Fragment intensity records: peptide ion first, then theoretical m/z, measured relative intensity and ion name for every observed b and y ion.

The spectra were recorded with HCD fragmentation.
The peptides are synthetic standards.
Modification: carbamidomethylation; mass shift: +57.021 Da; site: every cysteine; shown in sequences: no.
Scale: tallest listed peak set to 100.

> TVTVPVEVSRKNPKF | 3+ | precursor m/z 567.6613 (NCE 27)
	{166.086, 2} <y1>
	{201.123, 21} <b2>
	{302.171, 5} <b3>
	{391.234, 3} <y3>
	{505.277, 3} <y4>
	{552.812, 1} <y9^2+>
	{650.872, 67} <y11^2+>
	{700.406, 11} <y12^2+>
	{750.930, 100} <y13^2+>
	{800.464, 1} <y14^2+>
	{1300.737, 2} <y11>

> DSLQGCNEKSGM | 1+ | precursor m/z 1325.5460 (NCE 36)
	{150.058, 3} <y1>
	{203.066, 11} <b2>
	{294.112, 4} <y3>
	{316.150, 21} <b3>
	{422.207, 100} <y4>
	{444.209, 32} <b4>
	{501.230, 28} <b5>
	{551.249, 36} <y5>
	{661.261, 16} <b6>
	{665.292, 39} <y6>
	{775.304, 10} <b7>
	{825.323, 24} <y7>
	{882.344, 68} <y8>
	{904.346, 40} <b8>
	{1010.403, 10} <y9>
	{1032.442, 6} <b9>
	{1119.474, 47} <b10>
	{1123.487, 12} <y10>
	{1176.495, 13} <b11>
	{1210.519, 16} <y11>

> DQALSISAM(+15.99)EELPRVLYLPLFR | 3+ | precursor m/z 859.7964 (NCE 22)
	{175.119, 1} <y1>
	{244.093, 44} <b2>
	{315.130, 82} <b3>
	{428.214, 39} <b4>
	{515.246, 18} <b5>
	{532.324, 2} <y4>
	{628.330, 7} <b6>
	{637.393, 39} <y10^2+>
	{693.935, 14} <y11^2+>
	{715.362, 6} <b7>
	{758.456, 3} <y12^2+>
	{808.472, 2} <y6>
	{822.977, 6} <y13^2+>
	{828.917, 1} <b15^2+>
	{896.495, 15} <y14^2+>
	{921.556, 2} <y7>
	{932.013, 27} <y15^2+>
	{975.529, 91} <y16^2+>
	{1032.072, 38} <y17^2+>
	{1075.588, 100} <y18^2+>
	{1132.130, 29} <y19^2+>
	{1167.648, 27} <y20^2+>
	{1191.520, 4} <b11>
	{1304.604, 4} <b12>

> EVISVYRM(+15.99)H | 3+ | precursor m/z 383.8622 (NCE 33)
	{156.077, 100} <y1>
	{229.118, 4} <b2>
	{303.112, 4} <y2>
	{311.642, 22} <y4^2+>
	{361.176, 24} <y5^2+>
	{404.692, 60} <y6^2+>
	{429.234, 5} <b4>
	{459.213, 14} <y3>
	{461.234, 3} <y7^2+>
	{622.277, 74} <y4>
	{721.345, 18} <y5>
	{808.377, 37} <y6>

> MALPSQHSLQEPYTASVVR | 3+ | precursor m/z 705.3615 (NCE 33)
	{175.119, 9} <y1>
	{203.085, 85} <b2>
	{274.187, 2} <y2>
	{316.169, 24} <b3>
	{373.256, 3} <y3>
	{446.748, 14} <y8^2+>
	{460.288, 14} <y4>
	{511.269, 1} <y9^2+>
	{531.325, 20} <y5>
	{611.798, 1} <b11^2+>
	{632.373, 37} <y6>
	{743.886, 13} <y13^2+>
	{765.371, 1} <b7>
	{795.436, 18} <y7>
	{851.431, 6} <y15^2+>
	{852.403, 4} <b8>
	{892.489, 100} <y8>
	{899.958, 51} <y16^2+>
	{956.500, 8} <y17^2+>
	{965.487, 3} <b9>
	{992.018, 4} <y18^2+>
	{1021.531, 25} <y9>
	{1093.546, 5} <b10>
	{1149.590, 16} <y10>
	{1222.589, 7} <b11>
	{1262.674, 11} <y11>
	{1349.706, 19} <y12>
	{1486.765, 5} <y13>

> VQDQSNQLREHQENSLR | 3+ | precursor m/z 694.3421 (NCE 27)
	{175.119, 3} <y1>
	{228.134, 14} <b2>
	{343.161, 3} <b3>
	{471.220, 1} <b4>
	{558.252, 1} <b5>
	{584.794, 4} <y9^2+>
	{641.337, 4} <y10^2+>
	{668.324, 3} <b11^2+>
	{705.366, 3} <y11^2+>
	{746.379, 4} <y6>
	{762.387, 6} <y12^2+>
	{796.874, 2} <b13^2+>
	{805.903, 19} <y13^2+>
	{869.933, 21} <y14^2+>
	{927.446, 100} <y15^2+>
	{991.475, 9} <y16^2+>

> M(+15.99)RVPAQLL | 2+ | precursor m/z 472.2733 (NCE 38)
	{132.102, 29} <y1>
	{245.186, 22} <y2>
	{250.636, 20} <b4^2+>
	{286.155, 15} <b5^2+>
	{304.144, 14} <b2>
	{350.184, 3} <b6^2+>
	{403.212, 76} <b3>
	{500.265, 1} <b4>
	{571.302, 100} <b5>
	{699.361, 97} <b6>
	{812.445, 4} <b7>

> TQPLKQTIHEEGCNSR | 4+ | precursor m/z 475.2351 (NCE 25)
	{175.119, 1} <y1>
	{230.114, 15} <b2>
	{262.151, 1} <y2>
	{268.616, 1} <y4^2+>
	{327.166, 1} <b3>
	{376.194, 3} <y3>
	{435.898, 1} <b11^3+>
	{440.250, 1} <b4>
	{486.897, 1} <y12^3+>
	{494.699, 2} <y8^2+>
	{524.301, 1} <b9^2+>
	{524.591, 1} <y13^3+>
	{536.225, 1} <y4>
	{556.942, 100} <y14^3+>
	{568.345, 1} <b5>
	{593.246, 2} <y5>
	{599.628, 1} <y15^3+>
	{601.765, 2} <y10^2+>
	{653.344, 1} <b11^2+>
	{665.794, 2} <y11^2+>
	{681.854, 1} <b12^2+>
	{722.289, 1} <y6>
	{729.841, 8} <y12^2+>
	{786.383, 2} <y13^2+>
	{851.331, 2} <y7>
	{988.390, 1} <y8>

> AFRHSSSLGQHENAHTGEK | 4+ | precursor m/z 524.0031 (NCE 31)
	{147.113, 37} <y1>
	{219.113, 2} <b2>
	{256.640, 47} <b4^2+>
	{276.155, 10} <y2>
	{300.156, 58} <b5^2+>
	{321.664, 9} <y6^2+>
	{333.177, 32} <y3>
	{341.493, 5} <y9^3+>
	{343.672, 38} <b6^2+>
	{375.214, 27} <b3>
	{378.685, 21} <y7^2+>
	{387.188, 41} <b7^2+>
	{403.187, 12} <y11^3+>
	{403.535, 24} <b11^3+>
	{434.225, 61} <y4>
	{440.881, 16} <y12^3+>
	{443.207, 13} <y8^2+>
	{443.730, 18} <b8^2+>
	{446.550, 34} <b12^3+>
	{469.892, 10} <y13^3+>
	{472.241, 22} <b9^2+>
	{484.564, 18} <b13^3+>
	{498.903, 2} <y14^3+>
	{508.243, 7} <b14^3+>
	{511.736, 71} <y9^2+>
	{512.273, 64} <b4>
	{527.913, 5} <y15^3+>
	{536.270, 54} <b10^2+>
	{553.929, 9} <b15^3+>
	{571.283, 34} <y5>
	{573.600, 7} <y16^3+>
	{575.765, 5} <y10^2+>
	{587.612, 11} <b16^3+>
	{599.305, 8} <b5>
	{604.276, 100} <y11^2+>
	{606.619, 13} <b17^3+>
	{625.633, 25} <y17^3+>
	{642.321, 20} <y6>
	{649.633, 37} <b18^3+>
	{660.818, 48} <y12^2+>
	{669.321, 18} <b12^2+>
	{674.656, 23} <y18^3+>
	{686.337, 12} <b6>
	{704.334, 69} <y13^2+>
	{726.342, 23} <b13^2+>
	{747.850, 51} <y14^2+>
	{756.363, 66} <y7>
	{761.861, 38} <b14^2+>
	{773.369, 26} <b7>
	{791.366, 16} <y15^2+>
	{830.390, 5} <b15^2+>
	{885.406, 40} <y8>
	{943.474, 14} <b9>
	{1022.465, 14} <y9>
	{1071.533, 17} <b10>
	{1207.545, 3} <y11>